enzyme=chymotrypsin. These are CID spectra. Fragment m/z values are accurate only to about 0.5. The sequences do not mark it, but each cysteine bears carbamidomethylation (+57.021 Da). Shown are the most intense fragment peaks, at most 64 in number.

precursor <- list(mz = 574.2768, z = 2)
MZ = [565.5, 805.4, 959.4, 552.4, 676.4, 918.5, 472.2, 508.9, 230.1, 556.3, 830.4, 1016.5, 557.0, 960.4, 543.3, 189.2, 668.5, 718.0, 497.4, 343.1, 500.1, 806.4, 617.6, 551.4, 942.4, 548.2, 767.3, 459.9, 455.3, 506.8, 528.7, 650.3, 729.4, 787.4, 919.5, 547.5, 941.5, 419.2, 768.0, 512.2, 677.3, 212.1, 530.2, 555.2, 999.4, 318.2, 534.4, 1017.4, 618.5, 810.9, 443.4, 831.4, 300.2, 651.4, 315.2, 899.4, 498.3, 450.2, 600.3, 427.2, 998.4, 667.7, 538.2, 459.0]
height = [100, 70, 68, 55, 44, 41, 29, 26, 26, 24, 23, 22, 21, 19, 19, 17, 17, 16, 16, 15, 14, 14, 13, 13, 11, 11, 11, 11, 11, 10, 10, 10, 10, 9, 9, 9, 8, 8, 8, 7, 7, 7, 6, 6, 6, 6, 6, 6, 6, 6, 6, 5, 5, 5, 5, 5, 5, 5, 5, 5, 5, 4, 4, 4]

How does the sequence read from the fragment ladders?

The neutral mass of the precursor (m/z 574.2768, 2+) is 1146.539 Da.

Reading the y ions from the C-terminus, with water plus a proton (19.018) as the start:
y2 189.2: +170.2 = a gap, perhaps A + V, or G + L/I
y3 318.2: +129.0 = E
y4 419.2: +101.0 = T
y5 548.2: +129.0 = E
y6 676.4: +128.2 = K/Q
y7 805.4: +129.0 = E
y8 918.5: +113.1 = L/I
Subtract the last y ion from the whole peptide (MH+): 229.0 = a gap, perhaps D + N, or K/Q + T

b series, read from the N-terminus, starting from a proton (1.007):
b2 230.1: +229.1 = a gap, perhaps D + N, or K/Q + T
b3 343.1: +113.0 = L/I
b4 472.2: +129.1 = E
b5 600.3: +128.1 = K/Q
b6 729.4: +129.1 = E
b7 830.4: +101.0 = T
b8 959.4: +129.0 = E
b9 1016.5: +57.1 = G
Between the last b ion and the whole peptide (MH+ - H2O): 113.0 = L/I

The steps fix <gap 229.1>LE(K/Q)ETEGL, where a mass stands for residues that they leave open. L is written for L/I.

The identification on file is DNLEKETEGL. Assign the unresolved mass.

DN accounts for the 229.1 gap (calc. 229.070).
Whole peptide: calculated 1146.540 Da, measured 1146.539.

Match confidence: confident, 99%
Ion assignments: y2 = 189.2; b2-H2O = 212.1; b2 = 230.1; y3-H2O = 300.2; a3 = 315.2; y3 = 318.2; b3 = 343.1; y4 = 419.2; b4-NH3 = 455.3; y8^2 = 459.9; b4 = 472.2; b9^2 = 508.9; y5-H2O = 530.2; y5 = 548.2; parent-H2O^2 = 565.5; b5 = 600.3; y6 = 676.4; y6 M+1 = 677.3; b6 = 729.4; y7-H2O = 787.4; y7 = 805.4; y7 M+1 = 806.4; b7 = 830.4; b7 M+1 = 831.4; y8 = 918.5; y8 M+1 = 919.5; b8-H2O = 941.5; b8-NH3 = 942.4; b8 = 959.4; b8 M+1 = 960.4; b9-H2O = 998.4; b9-NH3 = 999.4; b9 = 1016.5; b9 M+1 = 1017.4